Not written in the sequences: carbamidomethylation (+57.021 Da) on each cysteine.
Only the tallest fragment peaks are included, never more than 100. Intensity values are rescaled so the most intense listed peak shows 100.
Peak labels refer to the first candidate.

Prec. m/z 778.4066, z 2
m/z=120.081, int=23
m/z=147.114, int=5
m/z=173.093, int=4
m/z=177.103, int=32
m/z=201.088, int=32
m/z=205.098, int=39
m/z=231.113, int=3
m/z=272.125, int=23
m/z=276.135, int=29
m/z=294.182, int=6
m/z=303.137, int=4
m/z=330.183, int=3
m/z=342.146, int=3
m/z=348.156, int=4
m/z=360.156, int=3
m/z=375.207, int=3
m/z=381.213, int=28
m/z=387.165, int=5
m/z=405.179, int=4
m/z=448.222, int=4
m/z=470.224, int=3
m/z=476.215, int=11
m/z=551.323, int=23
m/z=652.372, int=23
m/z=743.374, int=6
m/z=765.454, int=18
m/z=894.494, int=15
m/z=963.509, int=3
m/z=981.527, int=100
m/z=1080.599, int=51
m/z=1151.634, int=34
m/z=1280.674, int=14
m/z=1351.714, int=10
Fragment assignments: 120.081 is F immonium | 147.114 is y1 | 173.093 is int. AE-CO | 177.103 is a2 | 201.088 is int. AE | 205.098 is b2 | 272.125 is int. AEA | 276.135 is b3 | 294.182 is y2 | 348.156 is int. FAE | 381.213 is y3 | 387.165 is b4-H2O | 405.179 is b4 | 448.222 is a5 | 476.215 is b5 | 551.323 is y5 | 652.372 is y6 | 765.454 is y7 | 894.494 is y8 | 963.509 is y9-H2O | 981.527 is y9 | 1080.599 is y10 | 1151.634 is y11 | 1280.674 is y12 | 1351.714 is y13
Best candidate: GFAEAVSEITGLSFK
ID confidence: very strong, 99%
PTMs: none | Theoretical neutral mass: 1554.7930 Da | Precursor error: +3.6 ppm | Matched intensity: 95% | Cleavages seen: 12 of 14 | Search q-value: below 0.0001 | Taxon: Brucella abortus | Stretches of unproven order: G1-F2, G11-L12

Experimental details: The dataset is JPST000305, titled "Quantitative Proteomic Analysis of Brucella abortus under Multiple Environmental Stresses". Sample: Brucella abortus. Sample details: strain: 104-M; material: cells. Digestion was done with trypsin. MS instrument: Q Exactive.